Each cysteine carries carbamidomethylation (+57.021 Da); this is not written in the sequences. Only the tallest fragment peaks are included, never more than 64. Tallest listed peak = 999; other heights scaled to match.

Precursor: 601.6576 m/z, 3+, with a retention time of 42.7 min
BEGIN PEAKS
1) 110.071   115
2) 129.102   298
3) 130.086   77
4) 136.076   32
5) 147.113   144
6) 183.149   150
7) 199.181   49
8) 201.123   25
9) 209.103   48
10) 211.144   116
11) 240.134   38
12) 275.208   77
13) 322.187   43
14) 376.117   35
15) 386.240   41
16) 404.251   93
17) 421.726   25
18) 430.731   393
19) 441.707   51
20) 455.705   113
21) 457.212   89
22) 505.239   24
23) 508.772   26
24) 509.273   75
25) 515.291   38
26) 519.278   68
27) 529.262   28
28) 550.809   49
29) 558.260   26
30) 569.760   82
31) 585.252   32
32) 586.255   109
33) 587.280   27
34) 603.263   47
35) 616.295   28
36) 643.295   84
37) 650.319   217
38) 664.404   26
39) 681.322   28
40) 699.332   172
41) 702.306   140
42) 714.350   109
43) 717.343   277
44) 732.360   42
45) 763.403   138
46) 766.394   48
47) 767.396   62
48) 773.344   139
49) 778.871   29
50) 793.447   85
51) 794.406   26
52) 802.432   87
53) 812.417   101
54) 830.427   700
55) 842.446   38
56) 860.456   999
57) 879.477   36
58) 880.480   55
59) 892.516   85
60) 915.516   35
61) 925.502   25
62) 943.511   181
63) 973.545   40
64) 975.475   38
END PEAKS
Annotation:
- 147.11: y1
- 275.21: y2
- 404.25: y3
- 519.28: y4
- 650.32: y5
- 763.40: y6
- 860.46: y7
- 430.73: y7^2
- 973.55: y8
- 529.26: b5
- 616.30: b6
- 717.34: b7
- 830.43: b8
- 943.51: b9
- 129.10: y1-H2O
- 130.09: y1-NH3
- 386.24: y3-H2O
- 842.45: y7-H2O
- 421.73: y7-H2O^2
- 211.14: b2-NH3
- 699.33: b7-H2O
- 812.42: b8-H2O
- 925.50: b9-H2O
- 802.43: a8
- 915.52: a9
- 376.12: internal-MDE
- 457.21: internal-PLMD
- 586.26: internal-PLMDE
- 714.35: internal-PLMDEK
Matches: {"KVGEDSTLIPLMDEKK": "confident"}
Modified residues: none | Chemical formula: C78H135N19O27S | Intensity explained: 70% | Backbone bonds with an ion: 11 of 15 | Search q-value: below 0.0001 | Protein: ATP-dependent zinc metalloprotease FtsH (ftsH, A0AA86DYV8) | Residues: 103-118 | Species: Sulfurospirillum multivorans | Precursor neutral mass: 1801.951 Da | Order not fixed by the main ion series: K1-D5

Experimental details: Species in the dataset: Sulfurospirillum multivorans and Sulfurospirillum cavolei NBRC 109482. Cells lysed by bead mill; crude extract run briefly into SDS gel, band excised, reduced, alkylated, trypsin digested, ZipTip desalted; nano-LC C18 90 min gradient, Orbitrap Fusion DDA with HCD. Sample conditions: material: cells; extract: crude extract, short SDS gel cleanup. Proteins were proteolysed with trypsin. Spectra from Orbitrap Fusion, fragmentation method HCD.